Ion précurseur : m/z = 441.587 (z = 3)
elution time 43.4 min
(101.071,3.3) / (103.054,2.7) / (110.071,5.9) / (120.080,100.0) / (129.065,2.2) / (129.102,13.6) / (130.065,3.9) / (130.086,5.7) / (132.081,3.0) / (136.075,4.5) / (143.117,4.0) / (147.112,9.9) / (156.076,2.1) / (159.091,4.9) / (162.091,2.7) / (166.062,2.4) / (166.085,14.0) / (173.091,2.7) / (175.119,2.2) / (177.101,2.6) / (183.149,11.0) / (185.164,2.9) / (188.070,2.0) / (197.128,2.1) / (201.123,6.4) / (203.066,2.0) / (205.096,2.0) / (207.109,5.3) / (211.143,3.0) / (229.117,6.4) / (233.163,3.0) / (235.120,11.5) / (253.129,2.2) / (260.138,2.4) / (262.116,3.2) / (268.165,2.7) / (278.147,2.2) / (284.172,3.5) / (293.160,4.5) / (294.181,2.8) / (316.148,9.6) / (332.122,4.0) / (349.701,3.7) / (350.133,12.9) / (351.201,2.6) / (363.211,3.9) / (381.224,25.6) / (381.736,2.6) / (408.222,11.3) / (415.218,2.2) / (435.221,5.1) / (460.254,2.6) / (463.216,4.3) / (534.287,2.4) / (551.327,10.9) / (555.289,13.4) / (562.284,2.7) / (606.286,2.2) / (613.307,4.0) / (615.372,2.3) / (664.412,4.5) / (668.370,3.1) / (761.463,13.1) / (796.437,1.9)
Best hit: FSDLVPIGLPHK
Match probability: 0.99
Modified residues: none | Matched intensity: 68% | Cleavages seen: 8 of 11 | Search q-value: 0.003 | Observed mass: 1321.739 Da | Residues the ladder does not order: F1-D3, G8-L9
Peaks accounted for: imm F = 120.080, y3 = 381.224, y1-H2O = 129.102, y7 = 761.463, b3 = 350.133, int PH = 235.120, int PI-CO = 183.149, y5 = 551.327, y1 = 147.112, int SDL = 316.148, int DL = 229.117, int DL-CO = 201.123, imm H = 110.071, y1-NH3 = 130.086, a2 = 207.109, a4 = 435.221, y6 = 664.412, b4 = 463.216, b3-H2O = 332.122, y3-H2O = 363.211, y2 = 284.172, int PI = 211.143, b5 = 562.284, int PIG = 268.165, a5 = 534.287, int SDLV = 415.218, int VP = 197.128, int SD = 203.066

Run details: Sample details: material: liver. enzyme=trypsin. The technique used to fragment the peptides was HCD.